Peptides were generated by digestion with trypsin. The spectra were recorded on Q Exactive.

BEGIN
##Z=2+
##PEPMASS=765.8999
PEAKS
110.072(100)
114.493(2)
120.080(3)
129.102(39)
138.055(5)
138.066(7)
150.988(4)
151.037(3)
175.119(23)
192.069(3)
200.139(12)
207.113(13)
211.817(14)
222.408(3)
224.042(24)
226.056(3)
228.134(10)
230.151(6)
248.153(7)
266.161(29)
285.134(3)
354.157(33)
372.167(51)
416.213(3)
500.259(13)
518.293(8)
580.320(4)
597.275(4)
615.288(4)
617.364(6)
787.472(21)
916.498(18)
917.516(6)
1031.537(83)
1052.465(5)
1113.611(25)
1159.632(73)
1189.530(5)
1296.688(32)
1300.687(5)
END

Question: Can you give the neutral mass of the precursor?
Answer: 1529.785 Da [(m/z − 1.00728) × 2].

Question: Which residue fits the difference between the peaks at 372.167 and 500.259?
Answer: The residue mass of lysine (K) is 128.095, which matches the gap of 128.092.

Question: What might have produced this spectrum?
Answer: SFHKDEGIVTLER (very high, 99%)

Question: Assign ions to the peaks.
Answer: H immonium (110.072), F immonium (120.080), y1 (175.119), a2 (207.113), internal HK (266.161), internal FH (285.134), b3-H2O (354.157), b3 (372.167), b4 (500.259), y4 (518.293), y10++ (580.320), b5-H2O (597.275), b5 (615.288), y5 (617.364), y7 (787.472), y9 (1031.537), y10 (1159.632), y11 (1296.688)

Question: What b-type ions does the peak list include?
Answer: b3, b4 and b5.